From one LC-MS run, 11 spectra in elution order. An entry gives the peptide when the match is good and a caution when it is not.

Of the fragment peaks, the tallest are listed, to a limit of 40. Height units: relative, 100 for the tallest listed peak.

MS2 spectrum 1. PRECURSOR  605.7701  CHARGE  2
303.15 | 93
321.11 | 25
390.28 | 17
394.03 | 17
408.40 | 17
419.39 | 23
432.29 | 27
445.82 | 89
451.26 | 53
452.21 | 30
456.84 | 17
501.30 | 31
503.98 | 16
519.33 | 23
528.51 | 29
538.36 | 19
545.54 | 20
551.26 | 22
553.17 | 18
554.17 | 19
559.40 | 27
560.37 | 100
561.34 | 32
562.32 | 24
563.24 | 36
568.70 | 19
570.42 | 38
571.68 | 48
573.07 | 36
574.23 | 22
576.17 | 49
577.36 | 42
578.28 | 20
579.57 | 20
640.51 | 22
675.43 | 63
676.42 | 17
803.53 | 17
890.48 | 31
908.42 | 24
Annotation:
| m/z | ion |
|---|---|
| 432.29 | y3 +EQR |
| 560.37 | y4 +K |
| 675.43 | y5 +D |
| 803.53 | y6 +Q |
| 890.48 | y7 +S |
| 445.82 | y7 2+ |
| 321.11 | b2 +(+27.99)-YE |
| 908.42 | b7 |
| 303.15 | y2 or b2-H2O |
| 390.28 | b6 2+ or b3-H2O |
| 561.34 | y4 iso1 |
| 676.42 | y5 iso1 |
Ranking:
1. (+27.99)-YESQDKEQR 0.85
2. none of these 0.15
Error: -0.5 ppm | Matched intensity: 41% | Observed mass: 1209.526 Da

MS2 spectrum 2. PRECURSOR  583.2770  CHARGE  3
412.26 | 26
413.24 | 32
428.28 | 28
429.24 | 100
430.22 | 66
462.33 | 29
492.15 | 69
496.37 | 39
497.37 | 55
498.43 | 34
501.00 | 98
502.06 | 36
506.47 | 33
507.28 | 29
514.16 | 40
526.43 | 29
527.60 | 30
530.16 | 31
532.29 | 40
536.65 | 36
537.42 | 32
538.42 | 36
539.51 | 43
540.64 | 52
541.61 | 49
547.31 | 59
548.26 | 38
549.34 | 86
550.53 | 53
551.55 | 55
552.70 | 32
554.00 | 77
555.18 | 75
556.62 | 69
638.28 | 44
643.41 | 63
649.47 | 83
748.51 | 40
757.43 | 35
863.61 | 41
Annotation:
| m/z | ion |
|---|---|
| 649.47 | y6 |
| 748.51 | y7 +V |
| 863.61 | y8 +D |
| 412.26 | y11 3+ +ENK |
| 643.41 | b5 |
| 757.43 | b6 +N |
| 501.00 | b8 2+ +KD |
| 496.37 | y9 2+ or b4-H2O |
Ranking:
1. (+27.99)-RAEEENKDVSTTANR 0.35
2. none of these 0.65
Observed mass: 1746.809 Da

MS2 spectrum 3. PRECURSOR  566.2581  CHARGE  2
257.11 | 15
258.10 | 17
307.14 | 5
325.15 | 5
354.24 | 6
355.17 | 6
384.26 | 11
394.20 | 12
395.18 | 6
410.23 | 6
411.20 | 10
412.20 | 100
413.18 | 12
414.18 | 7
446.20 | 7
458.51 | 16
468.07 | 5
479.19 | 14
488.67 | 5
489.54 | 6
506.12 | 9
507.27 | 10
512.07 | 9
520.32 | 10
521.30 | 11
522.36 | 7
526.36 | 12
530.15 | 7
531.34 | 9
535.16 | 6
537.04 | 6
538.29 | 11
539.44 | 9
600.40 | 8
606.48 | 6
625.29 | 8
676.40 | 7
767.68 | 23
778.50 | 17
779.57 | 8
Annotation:
| m/z | ion |
|---|---|
| 307.14 | y2 +C(+57.02)K |
| 394.20 | y3 +S |
| 507.27 | y4 +L |
| 606.48 | y5 +V |
| 778.50 | y7 +GD |
| 458.51 | y8 2+ +H |
| 354.24 | b3 +(+27.99)-STH |
| 411.20 | b4 +G |
| 526.36 | b5 +D |
| 625.29 | b6 +V |
| 779.57 | y7 iso1 |
Ranking:
1. (+27.99)-STHGDVLSC(+57.02)K 0.35
2. ST(+27.99)HGDVLSC(+57.02)K 0.30
3. S(+27.99)THGDVLSC(+57.02)K 0.20
Too few site-determining ions to place the modification firmly.
Observed mass: 1130.502 Da

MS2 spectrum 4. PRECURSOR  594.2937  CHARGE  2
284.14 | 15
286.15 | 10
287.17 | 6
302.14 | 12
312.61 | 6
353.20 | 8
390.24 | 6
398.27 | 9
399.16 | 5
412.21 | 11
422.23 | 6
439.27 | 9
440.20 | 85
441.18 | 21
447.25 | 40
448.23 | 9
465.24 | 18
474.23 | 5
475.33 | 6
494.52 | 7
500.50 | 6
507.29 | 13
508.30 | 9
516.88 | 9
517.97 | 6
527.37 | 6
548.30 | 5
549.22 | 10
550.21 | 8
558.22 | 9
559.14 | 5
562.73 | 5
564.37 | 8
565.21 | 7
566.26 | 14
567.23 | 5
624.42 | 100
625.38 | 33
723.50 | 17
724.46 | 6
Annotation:
| m/z | ion |
|---|---|
| 390.24 | y4 |
| 527.37 | y5 +H |
| 624.42 | y6 +P |
| 723.50 | y7 +V |
| 494.52 | y9 2+ +TY |
| 302.14 | b3 +(+27.99)-TAT |
| 465.24 | b4 +Y |
| 564.37 | b5 +V |
| 507.29 | b10 2+ |
| 284.14 | b3-H2O |
| 447.25 | b4-H2O |
| 448.23 | b4-H2O iso1 |
| 625.38 | y6 iso1 |
| 724.46 | y7 iso1 |
Ranking:
1. (+27.99)-TATYVPHSAGR 0.50
2. TAT(+27.99)YVPHSAGR 0.25
3. T(+27.99)ATYVPHSAGR 0.10
Too few site-determining ions to place the modification firmly.
Observed mass: 1186.573 Da

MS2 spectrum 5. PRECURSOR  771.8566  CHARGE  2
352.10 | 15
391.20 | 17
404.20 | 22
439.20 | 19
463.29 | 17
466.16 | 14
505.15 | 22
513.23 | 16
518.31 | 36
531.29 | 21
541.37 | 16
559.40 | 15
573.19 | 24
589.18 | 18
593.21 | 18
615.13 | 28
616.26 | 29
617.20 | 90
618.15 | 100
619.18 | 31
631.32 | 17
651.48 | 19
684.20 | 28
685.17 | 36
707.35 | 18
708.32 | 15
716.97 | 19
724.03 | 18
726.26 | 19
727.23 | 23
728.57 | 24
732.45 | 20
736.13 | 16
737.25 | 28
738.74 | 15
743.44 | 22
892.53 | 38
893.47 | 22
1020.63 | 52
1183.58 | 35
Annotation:
| m/z | ion |
|---|---|
| 404.20 | y3 +QTR |
| 518.31 | y4 +N |
| 631.32 | y5 +L |
| 732.45 | y6 +T |
| 892.53 | y7 +C(+57.02) |
| 1020.63 | y8 +Q |
| 1183.58 | y9 +Y |
| 893.47 | y7 iso1 |
Ranking:
1. GSDVYQC(+57.02)TLNQTR via the M+1 peak 0.99
Matched intensity: 23% | Observed mass: 1541.699 Da (M+1 peak)

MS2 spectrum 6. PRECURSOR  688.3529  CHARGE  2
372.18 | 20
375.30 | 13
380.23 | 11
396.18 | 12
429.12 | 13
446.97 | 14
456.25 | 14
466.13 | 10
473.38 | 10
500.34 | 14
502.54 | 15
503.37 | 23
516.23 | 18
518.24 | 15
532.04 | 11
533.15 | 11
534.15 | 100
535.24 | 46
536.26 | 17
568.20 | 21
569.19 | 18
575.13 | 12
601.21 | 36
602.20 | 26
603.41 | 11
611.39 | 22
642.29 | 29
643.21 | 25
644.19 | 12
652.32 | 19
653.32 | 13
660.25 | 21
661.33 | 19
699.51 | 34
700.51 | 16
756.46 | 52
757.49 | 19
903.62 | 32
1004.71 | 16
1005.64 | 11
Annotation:
| m/z | ion |
|---|---|
| 375.30 | y3 +AER |
| 503.37 | y4 +K |
| 699.51 | y6 +PV |
| 756.46 | y7 +G |
| 903.62 | y8 +F |
| 1004.71 | y9 +T |
| 372.18 | b4 |
| 473.38 | b5 +T |
| 456.25 | b5-NH3 |
| 660.25 | b7-NH3 |
| 700.51 | y6 iso1 |
| 757.49 | y7 iso1 |
| 1005.64 | y9 iso1 |
Ranking:
1. (+27.99)-SQGATFGPVKAER 0.70
2. S(+27.99)QGATFGPVKAER 0.15
3. none of these 0.15
Too few site-determining ions to place the modification firmly.
Observed mass: 1374.691 Da

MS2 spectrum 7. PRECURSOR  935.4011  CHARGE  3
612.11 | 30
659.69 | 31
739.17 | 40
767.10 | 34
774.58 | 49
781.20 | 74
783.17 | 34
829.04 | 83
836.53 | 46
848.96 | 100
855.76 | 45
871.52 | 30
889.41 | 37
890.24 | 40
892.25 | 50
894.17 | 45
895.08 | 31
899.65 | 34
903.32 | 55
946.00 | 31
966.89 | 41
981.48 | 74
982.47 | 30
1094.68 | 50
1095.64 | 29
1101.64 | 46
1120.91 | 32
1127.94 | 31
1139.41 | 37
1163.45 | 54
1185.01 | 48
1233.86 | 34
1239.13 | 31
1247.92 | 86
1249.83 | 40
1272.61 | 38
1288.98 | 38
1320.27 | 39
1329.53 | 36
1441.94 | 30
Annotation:
| m/z | ion |
|---|---|
| 781.20 | y7 |
| 981.48 | y9 +AE |
| 1094.68 | y10 +L |
| 659.69 | b13 2+ |
| 855.76 | b16 2+ +YDI |
| 1329.53 | b25 2+ |
| 1247.92 | y23 2+ or b24 2+ |
| 982.47 | y9 iso1 |
| 1095.64 | y10 iso1 |
Ranking:
1. GHDAYDDGIDGSDYDILAEDDAAVYK via the M+1 peak 0.80
2. none of these 0.20
Observed mass: 2803.181 Da (M+1 peak)

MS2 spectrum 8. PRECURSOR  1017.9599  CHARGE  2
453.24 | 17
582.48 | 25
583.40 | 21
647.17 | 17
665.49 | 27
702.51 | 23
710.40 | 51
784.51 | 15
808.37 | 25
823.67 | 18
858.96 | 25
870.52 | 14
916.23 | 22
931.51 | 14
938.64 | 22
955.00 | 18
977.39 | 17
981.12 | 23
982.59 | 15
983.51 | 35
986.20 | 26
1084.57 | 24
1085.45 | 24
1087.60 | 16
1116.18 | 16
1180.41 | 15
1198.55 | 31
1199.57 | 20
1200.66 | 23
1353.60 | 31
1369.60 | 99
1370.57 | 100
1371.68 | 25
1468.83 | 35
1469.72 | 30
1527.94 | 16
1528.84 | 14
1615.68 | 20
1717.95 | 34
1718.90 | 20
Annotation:
| m/z | ion |
|---|---|
| 453.24 | y3 +MFR |
| 582.48 | y4 +E |
| 710.40 | y5 +Q |
| 823.67 | y6 +I |
| 983.51 | y7 +C(+57.02) |
| 1084.57 | y8 +T |
| 1198.55 | y9 +N |
| 1370.57 | y11 +GN(+0.98) |
| 1469.72 | y12 +V |
| 1717.95 | y14 +TF |
| 665.49 | b6 |
| 1353.60 | y11-NH3 |
| 1199.57 | y9 iso1 |
| 1371.68 | y11 iso1 |
| 1718.90 | y14 iso1 |
Ranking:
1. M(+15.99)AVTFVGN(+0.98)NTC(+57.02)IQEMFR 0.55
2. M(+15.99)AVTFVGNN(+0.98)TC(+57.02)IQEMFR 0.25
3. M(+15.99)AVTFVGNNTC(+57.02)IQEMFR via the M+1 peak 0.15
Observed mass: 2033.905 Da

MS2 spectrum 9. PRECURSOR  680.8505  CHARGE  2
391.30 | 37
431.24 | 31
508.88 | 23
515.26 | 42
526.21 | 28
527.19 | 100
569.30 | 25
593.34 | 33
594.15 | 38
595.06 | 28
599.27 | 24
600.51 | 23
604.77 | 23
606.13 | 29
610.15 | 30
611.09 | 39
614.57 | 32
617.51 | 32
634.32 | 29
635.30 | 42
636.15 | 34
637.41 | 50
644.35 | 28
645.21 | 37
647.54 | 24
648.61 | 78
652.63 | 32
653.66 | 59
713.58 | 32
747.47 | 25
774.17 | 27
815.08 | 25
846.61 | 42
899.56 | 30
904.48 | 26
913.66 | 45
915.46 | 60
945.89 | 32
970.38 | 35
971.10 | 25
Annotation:
| m/z | ion |
|---|---|
| 391.30 | y3 +PFK |
| 648.61 | y6 +DAA |
| 747.47 | y7 +V |
| 846.61 | y8 +V |
| 945.89 | y9 +V |
| 610.15 | y11 2+ +C(+57.02)I |
| 515.26 | b4 |
| 614.57 | b5 +V |
| 713.58 | b6 +V |
| 899.56 | b8 +DA |
Ranking:
1. (+27.99)-NC(+57.02)IVVVDAAPFK 0.85
2. none of these 0.15
Error: +0.6 ppm | Matched intensity: 27% | Observed mass: 1359.686 Da

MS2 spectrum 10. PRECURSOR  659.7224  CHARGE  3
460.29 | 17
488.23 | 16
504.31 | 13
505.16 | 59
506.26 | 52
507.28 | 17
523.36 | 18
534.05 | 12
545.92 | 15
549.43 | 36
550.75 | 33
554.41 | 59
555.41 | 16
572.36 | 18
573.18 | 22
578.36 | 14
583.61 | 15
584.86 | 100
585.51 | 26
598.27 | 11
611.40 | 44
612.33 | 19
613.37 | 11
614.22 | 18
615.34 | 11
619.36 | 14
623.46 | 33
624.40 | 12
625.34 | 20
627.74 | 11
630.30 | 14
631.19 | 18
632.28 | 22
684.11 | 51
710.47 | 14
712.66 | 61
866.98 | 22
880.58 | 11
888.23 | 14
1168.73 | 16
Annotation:
| m/z | ion |
|---|---|
| 554.41 | y6 |
| 611.40 | y7 +G |
| 710.47 | y8 +V |
| 880.58 | y10 +AV |
| 578.36 | b5 |
| 549.43 | b10 2+ |
| 1168.73 | b11 +A |
| 584.86 | b11 2+ |
| 684.11 | b13 2+ +VV |
| 712.66 | b14 2+ +G |
| 555.41 | y6 iso1 |
| 612.33 | y7 iso1 |
Ranking:
1. (+27.99)-HIVAEPPLLVAVVGPPGVGK 0.35
2. none of these 0.65
Observed mass: 1976.145 Da

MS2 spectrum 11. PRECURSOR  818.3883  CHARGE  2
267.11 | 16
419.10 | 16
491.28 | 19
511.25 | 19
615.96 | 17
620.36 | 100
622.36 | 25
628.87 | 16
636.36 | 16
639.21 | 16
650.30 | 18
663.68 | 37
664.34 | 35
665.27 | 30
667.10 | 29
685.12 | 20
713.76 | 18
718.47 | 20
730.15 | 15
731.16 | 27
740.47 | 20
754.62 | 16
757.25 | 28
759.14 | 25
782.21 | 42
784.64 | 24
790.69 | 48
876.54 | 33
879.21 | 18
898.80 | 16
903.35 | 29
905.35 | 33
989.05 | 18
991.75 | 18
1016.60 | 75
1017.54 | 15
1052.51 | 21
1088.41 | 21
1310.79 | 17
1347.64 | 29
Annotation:
| m/z | ion |
|---|---|
| 491.28 | y4 |
| 620.36 | y5 +E |
| 790.69 | y7 +GI |
| 905.35 | y8 +D |
| 1052.51 | y9 +F |
| 1310.79 | y11 +EE |
| 731.16 | b6 |
| 903.35 | b8 +DG |
| 1016.60 | b9 +I |
| 1347.64 | b12 +EMA |
| 1017.54 | b9 iso1 |
Ranking:
1. (+27.99)-LAIEEFDGIEMANR 0.85
2. none of these 0.15
Error: +0.6 ppm | Matched intensity: 39% | Observed mass: 1634.762 Da

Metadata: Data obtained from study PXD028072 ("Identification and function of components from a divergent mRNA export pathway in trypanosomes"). The origin of the sample is Trypanosoma cruzi Dm28c. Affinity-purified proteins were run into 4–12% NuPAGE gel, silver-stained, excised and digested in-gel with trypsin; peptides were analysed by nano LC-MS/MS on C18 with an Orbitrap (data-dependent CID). Recorded for this sample: strain: Dm28c; treatment: pull-down bait TceIF4AIII. The protein sample was treated with trypsin for digestion. The spectra were recorded on LTQ Orbitrap XL ETD. Fragment masses are of low resolution, good to about 0.5 m/z.